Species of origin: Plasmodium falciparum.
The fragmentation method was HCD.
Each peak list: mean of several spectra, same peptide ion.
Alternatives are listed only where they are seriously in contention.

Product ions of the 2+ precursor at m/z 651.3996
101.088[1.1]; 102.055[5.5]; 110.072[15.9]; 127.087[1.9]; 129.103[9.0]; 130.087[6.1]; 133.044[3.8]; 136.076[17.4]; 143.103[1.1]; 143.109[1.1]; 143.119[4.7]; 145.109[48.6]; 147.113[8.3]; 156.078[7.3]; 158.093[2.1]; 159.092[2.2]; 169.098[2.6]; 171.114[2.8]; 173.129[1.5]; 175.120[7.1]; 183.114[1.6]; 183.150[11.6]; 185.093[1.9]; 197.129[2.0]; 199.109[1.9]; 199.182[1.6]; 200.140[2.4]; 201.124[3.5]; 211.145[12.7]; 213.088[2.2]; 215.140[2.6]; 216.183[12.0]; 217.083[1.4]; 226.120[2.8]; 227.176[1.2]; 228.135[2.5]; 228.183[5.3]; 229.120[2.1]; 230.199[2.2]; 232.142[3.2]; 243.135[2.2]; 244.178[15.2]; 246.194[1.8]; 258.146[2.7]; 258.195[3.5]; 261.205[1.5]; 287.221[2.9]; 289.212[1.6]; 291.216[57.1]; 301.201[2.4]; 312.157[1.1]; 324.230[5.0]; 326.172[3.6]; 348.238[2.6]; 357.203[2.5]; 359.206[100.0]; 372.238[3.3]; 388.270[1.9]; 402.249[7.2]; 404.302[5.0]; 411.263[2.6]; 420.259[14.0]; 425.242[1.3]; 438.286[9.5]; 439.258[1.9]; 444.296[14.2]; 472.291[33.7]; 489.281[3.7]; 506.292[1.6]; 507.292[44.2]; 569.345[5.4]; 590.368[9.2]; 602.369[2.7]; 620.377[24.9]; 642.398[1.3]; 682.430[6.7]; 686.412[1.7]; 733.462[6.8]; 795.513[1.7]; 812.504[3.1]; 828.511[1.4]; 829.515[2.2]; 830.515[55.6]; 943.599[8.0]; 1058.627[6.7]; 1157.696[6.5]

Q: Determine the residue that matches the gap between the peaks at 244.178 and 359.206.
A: With a residue mass of 115.027, aspartate (D) matches the gap of 115.028.

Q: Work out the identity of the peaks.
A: y1 (291.216) | y2 (420.259) | y3 (507.292) | y4 (620.377) | y5 (733.462) | y6 (830.515) | y7 (943.599) | y8 (1058.627) | b1 (244.178) | b2 (359.206) | b3 (472.291) | b4 (569.345) | b5 (682.430) | b6 (795.513) | y2-H2O (402.249) | y3-H2O (489.281) | y4-H2O (602.369) | y6-H2O (812.504) | a1 (216.183) | a3 (444.296) | precursor-H2O(2+) (642.398) | IS-CO internal (173.129) | IS-H2O internal (183.114) | LP-CO internal (183.150) | II-CO internal (199.182) | IS internal (201.124) | LP internal (211.145) | SE internal (217.083) | II internal (227.176) | DL internal (229.120) | LPI internal (324.230) | DLP internal (326.172) | PIIS internal (411.263) | DLPI internal (439.258) | Imm-E (102.055) | intact tag (145.109)

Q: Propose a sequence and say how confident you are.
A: (+144.10)-VDLPIISEK(+144.10) (confidence 99%)